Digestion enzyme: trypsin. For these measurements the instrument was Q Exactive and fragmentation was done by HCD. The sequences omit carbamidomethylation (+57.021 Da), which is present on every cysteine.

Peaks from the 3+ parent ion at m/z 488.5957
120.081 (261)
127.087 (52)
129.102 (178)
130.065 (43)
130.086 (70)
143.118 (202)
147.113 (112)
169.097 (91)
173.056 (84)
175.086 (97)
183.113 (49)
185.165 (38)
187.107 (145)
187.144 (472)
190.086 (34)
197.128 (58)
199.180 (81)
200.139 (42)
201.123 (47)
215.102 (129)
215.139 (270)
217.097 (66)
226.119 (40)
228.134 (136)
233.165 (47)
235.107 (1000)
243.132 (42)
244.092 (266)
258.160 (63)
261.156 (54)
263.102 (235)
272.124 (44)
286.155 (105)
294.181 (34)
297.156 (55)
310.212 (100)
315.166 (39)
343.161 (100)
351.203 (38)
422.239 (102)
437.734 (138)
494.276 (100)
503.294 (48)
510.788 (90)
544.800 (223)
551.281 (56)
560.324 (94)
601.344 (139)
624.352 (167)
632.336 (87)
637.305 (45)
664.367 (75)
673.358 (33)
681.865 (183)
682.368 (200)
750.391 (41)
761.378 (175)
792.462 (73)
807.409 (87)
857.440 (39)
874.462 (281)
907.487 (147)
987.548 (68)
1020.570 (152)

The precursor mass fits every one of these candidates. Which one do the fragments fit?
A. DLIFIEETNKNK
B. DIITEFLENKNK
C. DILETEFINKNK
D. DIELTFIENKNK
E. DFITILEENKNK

E (DFITILEENKNK). Compare the matched b and y ions: 3 for A, 4 for B, 3 for C, 4 for D and 12 for E.

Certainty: almost certain, 99%
Assignments: {"imm. F": 120.081, "y1-H2O": 129.102, "y1-NH3": 130.086, "y1": 147.113, "a2": 235.107, "y2": 261.156, "b2": 263.102, "y7^2+": 437.734, "y8^2+": 494.276, "y4": 503.294, "y9^2+": 544.800, "y10^2+": 601.344, "y5": 632.336, "y6": 761.378, "y7-NH3": 857.440, "y7": 874.462, "y8": 987.548}
Further peaks fit a co-eluting peptide: VDGAVLDKLEAGFK/3 at m/z 487.94, with b2 215.102, b3 272.124, y2 294.181, b4 343.161, y3 351.203, y4 422.239, y5 551.281, y6 664.367, y7 792.462, y8 907.487, y9 1020.570